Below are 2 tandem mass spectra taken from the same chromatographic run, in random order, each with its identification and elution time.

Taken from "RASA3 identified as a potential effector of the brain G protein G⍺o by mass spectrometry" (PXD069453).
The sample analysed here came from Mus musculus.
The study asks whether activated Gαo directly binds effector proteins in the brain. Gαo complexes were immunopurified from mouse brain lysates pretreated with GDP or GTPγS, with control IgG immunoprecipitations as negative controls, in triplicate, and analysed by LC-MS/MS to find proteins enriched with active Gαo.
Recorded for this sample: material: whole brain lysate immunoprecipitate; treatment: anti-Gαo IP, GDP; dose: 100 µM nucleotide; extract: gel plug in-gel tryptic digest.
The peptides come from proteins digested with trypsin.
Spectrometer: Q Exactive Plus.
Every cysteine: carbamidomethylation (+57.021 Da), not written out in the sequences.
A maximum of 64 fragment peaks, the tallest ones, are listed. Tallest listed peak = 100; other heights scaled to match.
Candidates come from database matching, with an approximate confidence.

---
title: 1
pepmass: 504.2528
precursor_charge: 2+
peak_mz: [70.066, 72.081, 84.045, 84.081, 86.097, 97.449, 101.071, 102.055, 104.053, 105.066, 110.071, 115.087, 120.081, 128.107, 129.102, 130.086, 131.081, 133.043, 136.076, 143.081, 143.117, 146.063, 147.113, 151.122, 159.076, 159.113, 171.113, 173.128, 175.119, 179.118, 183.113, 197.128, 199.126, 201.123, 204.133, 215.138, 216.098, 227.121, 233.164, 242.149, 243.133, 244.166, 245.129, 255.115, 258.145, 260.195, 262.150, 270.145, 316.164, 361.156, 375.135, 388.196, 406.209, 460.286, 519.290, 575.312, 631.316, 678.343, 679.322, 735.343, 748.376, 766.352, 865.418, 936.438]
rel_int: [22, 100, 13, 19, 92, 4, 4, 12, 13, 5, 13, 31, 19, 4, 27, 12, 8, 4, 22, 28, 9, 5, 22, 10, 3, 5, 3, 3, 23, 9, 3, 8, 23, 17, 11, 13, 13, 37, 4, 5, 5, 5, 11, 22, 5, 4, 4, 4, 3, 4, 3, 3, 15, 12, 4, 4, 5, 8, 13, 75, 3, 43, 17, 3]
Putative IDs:
1. AAVSCLW[Oxidation]GK (probable)
Peak assignments:
imm. V	72.081
imm. L/I	86.097
y6	766.352
a2	115.087
b2	143.081
y1-18	129.102
y1	147.113
imm. K-17	84.081
y7	865.418
y3	406.209
y5	679.322
y1-17	130.086
y2	204.133
int AV-28	143.117
b3	242.149
int AVS	258.145
imm. C(cam)	133.043
y4	519.290
int AV	171.113
int LW[Oxidation]	316.164
y3-18	388.196
tR = 67.8 min

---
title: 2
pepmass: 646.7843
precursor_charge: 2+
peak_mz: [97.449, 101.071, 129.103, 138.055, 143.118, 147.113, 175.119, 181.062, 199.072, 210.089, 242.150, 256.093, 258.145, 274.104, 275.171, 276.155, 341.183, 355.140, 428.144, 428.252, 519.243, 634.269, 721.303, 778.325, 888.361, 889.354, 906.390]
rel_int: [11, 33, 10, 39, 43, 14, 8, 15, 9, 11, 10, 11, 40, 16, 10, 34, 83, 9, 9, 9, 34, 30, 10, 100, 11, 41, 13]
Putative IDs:
1. ESGIQGSN[Deamidated]GADEK (confident)
Peak assignments:
y8	778.325
y9-17	889.354
y2-18	258.145
y2	276.155
y5	519.243
imm. Q	101.071
y6	634.269
b3	274.104
y1	147.113
y9	906.390
b3-18	256.093
y7	721.303
y1-18	129.103
int IQ	242.150
b2-18	199.072
tR = 25.3 min